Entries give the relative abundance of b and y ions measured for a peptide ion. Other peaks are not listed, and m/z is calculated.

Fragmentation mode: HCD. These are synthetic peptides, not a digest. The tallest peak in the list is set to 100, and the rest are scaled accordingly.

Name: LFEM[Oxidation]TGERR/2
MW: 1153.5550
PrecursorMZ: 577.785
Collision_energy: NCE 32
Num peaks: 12
175.12 100 y1
259.15 10 y4^2+
261.16 60 b2
309.67 5 y5^2+
331.22 86 y2
383.19 42 y6^2+
390.20 16 b3
447.71 20 y7^2+
517.28 16 y4
618.33 17 y5
894.41 14 y7
980.45 9 b8

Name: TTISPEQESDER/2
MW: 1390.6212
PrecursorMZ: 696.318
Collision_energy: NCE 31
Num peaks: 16
175.12 3 y1
203.10 35 b2
304.16 27 y2
316.19 8 b3
403.22 16 b4
419.19 2 y3
495.21 61 y8^2+
506.22 9 y4
538.73 25 y9^2+
595.27 3 y10^2+
635.26 7 y5
763.32 12 y6
892.36 11 y7
989.42 100 y8
1076.45 61 y9
1189.53 20 y10

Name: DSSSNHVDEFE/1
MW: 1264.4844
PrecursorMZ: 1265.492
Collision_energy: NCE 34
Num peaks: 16
203.07 1 b2
290.10 1 b3
295.13 2 y2
377.13 1 b4
491.17 4 b5
628.23 100 b6
638.27 1 y5
727.30 46 b7
775.33 20 y6
842.33 35 b8
889.37 3 y7
971.37 29 b9
976.40 3 y8
1063.43 2 y9
1118.44 10 b10
1150.46 3 y10

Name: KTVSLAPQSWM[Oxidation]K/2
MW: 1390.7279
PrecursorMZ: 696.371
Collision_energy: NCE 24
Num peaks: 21
147.11 11 y1
230.15 17 b2
294.15 11 y2
329.22 13 b3
416.25 5 b4
480.23 5 y3
529.33 33 b5
567.26 12 y4
600.37 60 b6
623.32 5 b11^2+
632.32 11 y11^2+
792.37 100 y6
825.48 5 b8
863.41 54 y7
912.51 5 b9
976.49 19 y8
1063.52 46 y9
1098.59 16 b10
1162.59 29 y10
1245.63 12 b11
1263.64 31 y11